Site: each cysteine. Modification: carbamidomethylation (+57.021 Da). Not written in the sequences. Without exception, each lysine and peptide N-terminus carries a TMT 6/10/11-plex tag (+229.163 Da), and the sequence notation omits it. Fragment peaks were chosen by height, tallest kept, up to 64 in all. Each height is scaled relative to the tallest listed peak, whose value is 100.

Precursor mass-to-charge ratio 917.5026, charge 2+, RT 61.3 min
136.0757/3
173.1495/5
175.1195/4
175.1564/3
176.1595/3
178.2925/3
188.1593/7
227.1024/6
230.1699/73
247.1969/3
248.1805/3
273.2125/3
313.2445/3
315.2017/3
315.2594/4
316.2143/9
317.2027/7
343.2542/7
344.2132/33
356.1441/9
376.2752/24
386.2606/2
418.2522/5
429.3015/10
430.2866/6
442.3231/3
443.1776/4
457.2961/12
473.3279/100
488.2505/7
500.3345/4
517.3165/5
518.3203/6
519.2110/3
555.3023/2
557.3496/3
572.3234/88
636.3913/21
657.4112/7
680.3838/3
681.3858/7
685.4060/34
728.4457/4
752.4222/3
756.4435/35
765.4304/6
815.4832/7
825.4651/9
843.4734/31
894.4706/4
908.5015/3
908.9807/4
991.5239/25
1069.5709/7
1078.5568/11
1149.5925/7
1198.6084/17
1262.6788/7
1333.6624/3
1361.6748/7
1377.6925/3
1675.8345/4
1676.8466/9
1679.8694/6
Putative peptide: NLDLASPEEYPK, secure
PTMs: only the fixed ones | Elemental formula: C77[13C]8H134N16[15N]2O26 | Theoretical neutral mass: 1832.9926 Da | Precursor mass error: -1.1 ppm | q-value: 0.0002 | Precursor neutral mass: 1832.991 Da | Residues the ladder does not order: none
Fragment ions:
| m/z | ion |
|---|---|
| 136.08 | immonium Y |
| 227.10 | internal-PE |
| 230.17 | intact tag |
| 316.21 | a1 |
| 344.21 | b1 |
| 356.14 | internal-PEE |
| 376.28 | y1 |
| 429.30 | a2 |
| 443.18 | internal-SPEE |
| 457.30 | b2 |
| 473.33 | y2 |
| 519.21 | internal-PEEY |
| 555.30 | b3-NH3 |
| 572.32 | b3 |
| 636.39 | y3 |
| 657.41 | a4 |
| 685.41 | b4 |
| 728.45 | a5 |
| 756.44 | b5 |
| 765.43 | y4 |
| 815.48 | a6 |
| 825.47 | b6-H2O |
| 843.47 | b6 |
| 894.47 | y5 |
| 908.50 | parent-H2O²⁺ |
| 908.98 | parent-NH3²⁺ |
| 991.52 | y6 |
| 1069.57 | b8 |
| 1078.56 | y7 |
| 1149.59 | y8 |
| 1198.61 | b9 |
| 1262.68 | y9 |
| 1361.67 | b10 |
| 1377.69 | y10 |

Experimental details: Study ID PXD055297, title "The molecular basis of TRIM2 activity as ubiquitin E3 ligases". Species listed for the study: Homo sapiens and Mus musculus. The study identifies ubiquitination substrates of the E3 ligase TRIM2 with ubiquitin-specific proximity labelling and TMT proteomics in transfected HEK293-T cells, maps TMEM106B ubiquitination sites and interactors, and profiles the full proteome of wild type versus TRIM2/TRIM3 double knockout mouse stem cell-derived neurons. Conditions of this sample: method: TMT isobaric labelling, high pH reversed-phase fractionation, nanoLC-MS/MS DDA; fraction: fraction 10. Protease for the digest: trypsin. Dissociation method: HCD.